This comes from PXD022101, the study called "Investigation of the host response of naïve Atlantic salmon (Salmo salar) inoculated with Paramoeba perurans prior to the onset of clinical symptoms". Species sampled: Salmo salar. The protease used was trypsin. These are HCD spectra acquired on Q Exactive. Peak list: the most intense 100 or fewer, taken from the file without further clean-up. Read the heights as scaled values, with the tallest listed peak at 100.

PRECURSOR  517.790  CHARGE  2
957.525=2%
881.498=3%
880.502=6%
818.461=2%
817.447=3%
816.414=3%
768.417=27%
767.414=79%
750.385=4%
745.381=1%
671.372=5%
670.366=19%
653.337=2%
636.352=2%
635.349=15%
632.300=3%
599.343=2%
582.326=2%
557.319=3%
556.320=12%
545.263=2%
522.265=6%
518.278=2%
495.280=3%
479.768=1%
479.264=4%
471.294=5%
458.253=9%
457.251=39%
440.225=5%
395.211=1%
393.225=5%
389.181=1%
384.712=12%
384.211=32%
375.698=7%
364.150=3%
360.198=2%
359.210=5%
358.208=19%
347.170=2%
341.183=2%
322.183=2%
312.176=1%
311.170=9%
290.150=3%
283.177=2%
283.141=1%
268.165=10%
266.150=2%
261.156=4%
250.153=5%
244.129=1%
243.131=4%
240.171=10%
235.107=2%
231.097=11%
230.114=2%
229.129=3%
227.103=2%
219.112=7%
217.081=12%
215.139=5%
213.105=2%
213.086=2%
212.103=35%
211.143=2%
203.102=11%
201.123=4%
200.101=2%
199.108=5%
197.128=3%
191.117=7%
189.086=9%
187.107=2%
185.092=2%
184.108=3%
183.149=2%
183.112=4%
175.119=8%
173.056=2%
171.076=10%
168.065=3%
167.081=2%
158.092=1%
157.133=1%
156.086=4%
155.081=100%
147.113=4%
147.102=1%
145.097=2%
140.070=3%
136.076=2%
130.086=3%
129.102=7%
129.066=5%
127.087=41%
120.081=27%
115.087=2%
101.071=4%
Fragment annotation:
* 155.08 = b2
* 767.41 = y7
* 127.09 = a2
* 457.25 = y4
* 212.10 = PN internal
* 384.21 = y7^2
* 768.42 = y7 iso1
* 670.37 = y6
* 384.71 = y7^2 iso1
* 556.32 = y5
* 240.17 = a3
* 268.17 = b3
* 311.17 = PNV internal
* 458.25 = y4 iso1
* 175.12 = y1
* 375.70 = y7-NH3^2
* 522.27 = PNVPN internal
* 880.50 = y8
* 671.37 = y6 iso1
* 440.23 = y4-NH3
* 250.15 = b3-H2O
* 479.26 = b5
* 156.09 = b2 iso1
* 750.39 = y7-NH3
* 881.50 = y8 iso1
* 197.13 = VP internal
* 557.32 = y5 iso1
* 229.13 = y2-NH3
* 184.11 = PN-CO internal
* 183.15 = PL-CO internal
* 653.34 = y6-NH3
* 213.11 = PN internal iso1
* 211.14 = PL internal
* 360.20 = y3
* 312.18 = PNV internal iso1
* 283.14 = PNA internal
* 158.09 = y1-NH3
Peptide matches:
- GPLPNVPNAR: 99%
Mods: none | Calculated monoisotopic mass: 1033.5669 Da | Matched intensity: 65% | Bonds covered: 7 of 9 | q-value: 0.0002 | Protein match: Complement factor H (cfhl5, A0ABM3CBB4)